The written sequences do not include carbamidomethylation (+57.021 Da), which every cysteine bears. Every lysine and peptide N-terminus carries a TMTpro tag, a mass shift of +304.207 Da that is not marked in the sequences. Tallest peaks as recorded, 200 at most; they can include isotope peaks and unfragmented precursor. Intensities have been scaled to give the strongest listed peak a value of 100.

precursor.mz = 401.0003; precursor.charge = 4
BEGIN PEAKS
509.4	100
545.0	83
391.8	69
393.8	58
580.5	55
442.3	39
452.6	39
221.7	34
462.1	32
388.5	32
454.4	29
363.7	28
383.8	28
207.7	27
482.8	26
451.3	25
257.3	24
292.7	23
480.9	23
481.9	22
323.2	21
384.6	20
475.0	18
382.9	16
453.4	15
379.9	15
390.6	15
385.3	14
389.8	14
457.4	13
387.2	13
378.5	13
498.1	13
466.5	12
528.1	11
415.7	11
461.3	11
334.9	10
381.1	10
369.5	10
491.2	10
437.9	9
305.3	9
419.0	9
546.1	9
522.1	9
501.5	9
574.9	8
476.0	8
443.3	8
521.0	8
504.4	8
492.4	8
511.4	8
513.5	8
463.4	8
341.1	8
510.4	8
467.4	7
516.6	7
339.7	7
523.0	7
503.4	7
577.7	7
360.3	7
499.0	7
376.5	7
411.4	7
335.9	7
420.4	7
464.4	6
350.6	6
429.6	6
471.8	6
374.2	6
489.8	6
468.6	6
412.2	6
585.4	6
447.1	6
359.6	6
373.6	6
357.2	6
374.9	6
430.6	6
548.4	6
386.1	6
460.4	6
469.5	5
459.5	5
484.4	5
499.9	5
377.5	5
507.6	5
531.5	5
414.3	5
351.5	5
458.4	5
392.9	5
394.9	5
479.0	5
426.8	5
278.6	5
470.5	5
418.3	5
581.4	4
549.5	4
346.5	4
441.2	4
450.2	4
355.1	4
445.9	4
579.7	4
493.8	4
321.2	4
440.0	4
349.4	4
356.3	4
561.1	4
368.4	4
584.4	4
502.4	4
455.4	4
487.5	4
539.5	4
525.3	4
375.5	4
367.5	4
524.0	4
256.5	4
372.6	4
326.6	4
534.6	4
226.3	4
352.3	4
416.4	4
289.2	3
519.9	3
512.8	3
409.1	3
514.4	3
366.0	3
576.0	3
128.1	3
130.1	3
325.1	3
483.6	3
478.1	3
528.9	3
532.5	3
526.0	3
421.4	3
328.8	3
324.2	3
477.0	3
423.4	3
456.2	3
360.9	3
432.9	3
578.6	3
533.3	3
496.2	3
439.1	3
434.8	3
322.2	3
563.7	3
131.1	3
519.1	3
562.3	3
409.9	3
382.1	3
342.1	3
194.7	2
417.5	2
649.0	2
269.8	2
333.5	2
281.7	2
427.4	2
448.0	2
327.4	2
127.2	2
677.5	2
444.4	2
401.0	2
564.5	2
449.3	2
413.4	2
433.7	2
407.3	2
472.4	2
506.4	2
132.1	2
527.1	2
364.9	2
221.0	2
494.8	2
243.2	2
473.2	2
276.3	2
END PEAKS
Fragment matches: y1 +K 451.3 | y5(2+) 452.6 | y6(2+) +I 509.4 | y7(2+) +A 545.0 | b1 +H 442.3 | b1(2+) 221.7 | b2(2+) +A 257.3 | b3(2+) +A 292.7 | y2 or y8(2+) 580.5 | b1 13C 443.3
Best hit: HAAIARPEK
Match probability: 95%
PTMs: only the fixed ones; Chemical formula: C59[13C]14H123N17[15N]4O18; Precursor error: +0.9 ppm; Bonds covered: 5 of 8; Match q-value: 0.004; From protein: Palmitoyl-protein thioesterase ABHD10, mitochondrial (ABHD10, Q9NUJ1); Location: 160-168; Cleavage: one end was not made by the enzyme

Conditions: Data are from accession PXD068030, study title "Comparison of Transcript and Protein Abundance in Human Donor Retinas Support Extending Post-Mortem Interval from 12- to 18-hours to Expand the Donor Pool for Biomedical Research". The sample is from Homo sapiens. Conditions of this sample: material: retina (macular punch inferior to fovea); mixed in multiplex: post-mortem interval 12 h and 18 h, 7 donors; fraction: high pH fraction 25% acetonitrile. The protease used was trypsin. Acquisition: CID on Orbitrap Eclipse. Fragments were measured at unit resolution, so match them within 0.5 m/z.